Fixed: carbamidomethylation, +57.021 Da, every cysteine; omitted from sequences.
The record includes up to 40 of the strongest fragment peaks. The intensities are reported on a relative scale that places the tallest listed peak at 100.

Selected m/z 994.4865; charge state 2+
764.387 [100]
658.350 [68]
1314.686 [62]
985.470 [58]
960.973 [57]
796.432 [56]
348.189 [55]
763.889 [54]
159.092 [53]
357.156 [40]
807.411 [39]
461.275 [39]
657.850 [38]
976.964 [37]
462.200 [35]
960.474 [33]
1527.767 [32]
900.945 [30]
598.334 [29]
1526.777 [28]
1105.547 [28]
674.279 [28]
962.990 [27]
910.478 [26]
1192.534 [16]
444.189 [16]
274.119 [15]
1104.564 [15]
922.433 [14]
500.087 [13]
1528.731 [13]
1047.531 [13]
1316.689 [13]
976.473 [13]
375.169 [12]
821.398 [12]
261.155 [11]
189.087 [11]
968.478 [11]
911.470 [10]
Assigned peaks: [(1314.686, "y12"), (985.470, "parent-H2O++"), (796.432, "y7"), (348.189, "y3"), (763.889, "y14++"), (159.092, "immonium W"), (357.156, "b3-H2O"), (807.411, "y15++"), (461.275, "y4"), (657.850, "y12++"), (462.200, "b4"), (1527.767, "y14 isotope"), (598.334, "y5"), (1526.777, "y14"), (674.279, "b6"), (910.478, "y8"), (1192.534, "b11"), (444.189, "b4-H2O"), (274.119, "int(WS)"), (1104.564, "y10"), (1047.531, "y9"), (375.169, "b3"), (261.155, "y2"), (189.087, "b2")]
Call: STWSPDPIGHNPTHLSNK [almost certain]
Mods: none | Chemical formula: C87H130N26O28 | Error: +1.8 ppm | Explained intensity: 62% | Cleavages seen: 12 of 17 | Protein's organism: Homo sapiens | Precursor neutral mass: 1986.958 Da

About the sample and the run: The sample derives from Homo sapiens. Experimental condition: strain: HEK293T; medium: DMEM with 10% fetal calf serum and 2 mM glutamine; method: Q Exactive, HCD, label-free. Protease: trypsin. Fragmentation mode: HCD.